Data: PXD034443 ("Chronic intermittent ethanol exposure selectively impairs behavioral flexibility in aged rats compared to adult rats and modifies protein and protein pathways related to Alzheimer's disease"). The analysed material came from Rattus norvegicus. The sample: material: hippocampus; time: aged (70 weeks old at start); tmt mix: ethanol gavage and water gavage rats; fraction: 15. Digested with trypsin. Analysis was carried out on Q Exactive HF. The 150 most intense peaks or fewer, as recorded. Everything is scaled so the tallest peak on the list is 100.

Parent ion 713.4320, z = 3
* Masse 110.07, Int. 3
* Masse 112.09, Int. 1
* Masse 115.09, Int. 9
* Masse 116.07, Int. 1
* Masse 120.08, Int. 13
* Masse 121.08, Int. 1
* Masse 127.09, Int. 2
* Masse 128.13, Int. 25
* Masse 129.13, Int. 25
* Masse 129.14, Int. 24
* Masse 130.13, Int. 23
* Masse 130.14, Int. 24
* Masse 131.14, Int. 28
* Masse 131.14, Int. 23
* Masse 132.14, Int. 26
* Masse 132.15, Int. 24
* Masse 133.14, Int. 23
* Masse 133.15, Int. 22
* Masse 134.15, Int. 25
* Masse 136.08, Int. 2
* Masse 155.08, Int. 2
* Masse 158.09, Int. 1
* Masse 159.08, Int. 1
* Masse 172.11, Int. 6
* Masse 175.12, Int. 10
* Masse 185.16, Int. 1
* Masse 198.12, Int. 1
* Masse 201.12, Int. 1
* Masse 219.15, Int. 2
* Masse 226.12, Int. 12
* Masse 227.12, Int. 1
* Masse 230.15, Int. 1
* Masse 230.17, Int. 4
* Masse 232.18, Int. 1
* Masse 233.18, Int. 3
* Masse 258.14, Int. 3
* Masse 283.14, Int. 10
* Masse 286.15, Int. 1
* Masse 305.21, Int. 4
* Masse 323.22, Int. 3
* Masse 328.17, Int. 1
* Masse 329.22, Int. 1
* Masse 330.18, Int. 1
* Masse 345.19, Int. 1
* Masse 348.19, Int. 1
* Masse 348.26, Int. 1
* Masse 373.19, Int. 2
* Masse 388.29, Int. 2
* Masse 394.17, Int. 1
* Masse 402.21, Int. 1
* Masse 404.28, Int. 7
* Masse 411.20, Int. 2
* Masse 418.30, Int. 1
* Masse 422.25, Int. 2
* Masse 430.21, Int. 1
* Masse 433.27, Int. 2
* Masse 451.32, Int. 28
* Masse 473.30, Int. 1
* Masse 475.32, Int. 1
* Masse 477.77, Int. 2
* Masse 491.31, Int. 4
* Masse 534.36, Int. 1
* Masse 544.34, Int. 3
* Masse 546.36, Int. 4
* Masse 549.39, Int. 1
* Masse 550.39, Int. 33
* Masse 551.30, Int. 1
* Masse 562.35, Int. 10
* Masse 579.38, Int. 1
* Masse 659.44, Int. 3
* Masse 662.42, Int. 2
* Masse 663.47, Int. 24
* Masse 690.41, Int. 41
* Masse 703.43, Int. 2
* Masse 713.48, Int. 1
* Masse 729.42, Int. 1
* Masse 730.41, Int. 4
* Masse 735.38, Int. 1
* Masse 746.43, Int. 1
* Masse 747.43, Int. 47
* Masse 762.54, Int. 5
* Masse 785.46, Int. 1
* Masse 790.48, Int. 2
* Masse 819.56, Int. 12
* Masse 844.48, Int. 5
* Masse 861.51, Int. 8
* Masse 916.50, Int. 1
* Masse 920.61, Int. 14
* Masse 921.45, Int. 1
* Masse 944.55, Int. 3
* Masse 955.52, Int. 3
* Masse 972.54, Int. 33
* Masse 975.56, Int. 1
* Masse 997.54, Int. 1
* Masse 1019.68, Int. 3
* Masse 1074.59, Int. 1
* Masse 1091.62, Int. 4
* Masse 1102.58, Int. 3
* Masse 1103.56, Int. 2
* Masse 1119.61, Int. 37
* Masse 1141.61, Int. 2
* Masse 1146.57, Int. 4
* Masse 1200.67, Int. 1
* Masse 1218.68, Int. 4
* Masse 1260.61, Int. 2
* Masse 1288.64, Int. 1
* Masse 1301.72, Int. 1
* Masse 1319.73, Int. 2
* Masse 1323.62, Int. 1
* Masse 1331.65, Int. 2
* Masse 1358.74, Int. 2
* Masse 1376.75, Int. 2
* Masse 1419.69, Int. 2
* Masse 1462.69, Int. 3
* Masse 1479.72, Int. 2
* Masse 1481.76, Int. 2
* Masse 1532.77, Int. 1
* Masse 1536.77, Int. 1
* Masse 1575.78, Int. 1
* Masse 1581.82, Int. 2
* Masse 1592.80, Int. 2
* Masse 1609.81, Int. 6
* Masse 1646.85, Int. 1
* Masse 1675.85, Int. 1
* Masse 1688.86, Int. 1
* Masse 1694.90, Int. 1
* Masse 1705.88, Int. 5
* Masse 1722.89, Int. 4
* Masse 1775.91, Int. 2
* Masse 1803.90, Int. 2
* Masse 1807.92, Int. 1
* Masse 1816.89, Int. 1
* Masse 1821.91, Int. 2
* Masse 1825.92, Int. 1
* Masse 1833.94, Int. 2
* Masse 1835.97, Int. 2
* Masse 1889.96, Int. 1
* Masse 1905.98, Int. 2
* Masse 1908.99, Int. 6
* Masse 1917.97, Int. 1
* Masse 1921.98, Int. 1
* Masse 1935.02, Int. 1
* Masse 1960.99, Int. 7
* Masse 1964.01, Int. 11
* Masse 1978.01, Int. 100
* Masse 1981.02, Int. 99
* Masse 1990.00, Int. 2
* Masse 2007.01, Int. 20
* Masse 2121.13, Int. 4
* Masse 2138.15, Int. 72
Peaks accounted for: 451.32 is y1, 550.39 is y2, 663.47 is y3, 762.54 is y4, 819.56 is y5, 920.61 is y6, 1019.68 is y7, 404.28 is b1, 491.31 is b2, 562.35 is b3, 690.41 is b4, 747.43 is b5, 844.48 is b6, 972.54 is b7, 1119.61 is b8, 1218.68 is b9, 1319.73 is b10, 1376.75 is b11, 473.30 is b2-18, 544.34 is b3-18, 729.42 is b5-18, 730.41 is b5-17, 955.52 is b7-17, 1102.58 is b8-17, 1200.67 is b9-18, 1301.72 is b10-18, 1358.74 is b11-18, 534.36 is a3, 662.42 is a4, 944.55 is a7, 1091.62 is a8, 127.09 is int(GP-28), 155.08 is int(GP), 159.08 is int(SA), 198.12 is int(PQ-28), 201.12 is int(VT), 226.12 is int(PQ), 258.14 is int(VTG), 283.14 is int(QGP), 330.18 is int(FVT-18), 348.19 is int(FVT), 373.19 is int(PQF), 411.20 is int(QGPQ), 430.21 is int(GPQF), 120.08 is Imm-F, 305.21 is intact tag, 128.13 is reporter ion, 129.13 is reporter ion, 129.14 is reporter ion, 130.13 is reporter ion, 130.14 is reporter ion, 131.14 is reporter ion, 131.14 is reporter ion, 132.14 is reporter ion, 132.15 is reporter ion, 133.14 is reporter ion, 133.15 is reporter ion, 134.15 is reporter ion, 121.08 is Imm-F+i, 227.12 is int(PQ)+i
Peptide candidates:
1. [TMTpro]-VSAQGPQFVTGVIVK[TMTpro] (99%)
Chemical formula: C86[13C]14H166N20[15N]4O26
Error: -0.7 ppm
Cleavages seen: 14 of 14